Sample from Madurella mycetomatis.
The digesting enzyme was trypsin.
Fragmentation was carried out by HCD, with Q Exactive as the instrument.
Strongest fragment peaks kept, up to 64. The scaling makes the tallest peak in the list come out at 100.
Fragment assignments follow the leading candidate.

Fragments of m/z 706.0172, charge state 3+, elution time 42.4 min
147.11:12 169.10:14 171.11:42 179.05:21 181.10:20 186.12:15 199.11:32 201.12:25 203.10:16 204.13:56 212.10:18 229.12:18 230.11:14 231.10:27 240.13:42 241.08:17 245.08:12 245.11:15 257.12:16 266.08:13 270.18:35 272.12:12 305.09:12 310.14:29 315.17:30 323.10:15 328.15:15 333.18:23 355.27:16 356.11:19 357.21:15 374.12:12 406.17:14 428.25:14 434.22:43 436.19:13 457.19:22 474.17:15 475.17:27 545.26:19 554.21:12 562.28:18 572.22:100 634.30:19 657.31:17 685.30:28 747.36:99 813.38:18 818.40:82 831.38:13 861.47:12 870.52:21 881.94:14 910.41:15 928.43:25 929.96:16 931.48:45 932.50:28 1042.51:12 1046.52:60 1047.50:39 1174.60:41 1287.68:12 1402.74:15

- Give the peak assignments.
  * 572.22 = internal-PTEED
* 747.36 = y7
* 818.40 = y8
* 1046.52 = y10
* 204.13 = y2
* 931.48 = y9
* 434.22 = y4
* 240.13 = b3-H2O
* 1174.60 = y11
* 315.17 = y3-H2O
* 310.14 = internal-PTE-H2O
* 685.30 = internal-PTEEDI
* 475.17 = internal-TEED
* 333.18 = y3
* 457.19 = internal-PTEE
* 356.11 = internal-EED-H2O
* 545.26 = y5-NH3
* 562.28 = y5
* 257.12 = internal-AGQ
* 929.96 = y17++
* 357.21 = internal-DIK
* 328.15 = internal-PTE
* 186.12 = y2-H2O
* 428.25 = internal-KDIA
* 374.12 = internal-EED
* 1287.68 = y12
* 147.11 = y1

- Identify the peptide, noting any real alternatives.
  GSLPTEEDIKDIAGQQTEGK - 0.99

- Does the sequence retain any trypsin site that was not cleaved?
  Cleavage did not occur after K10; the total is 1.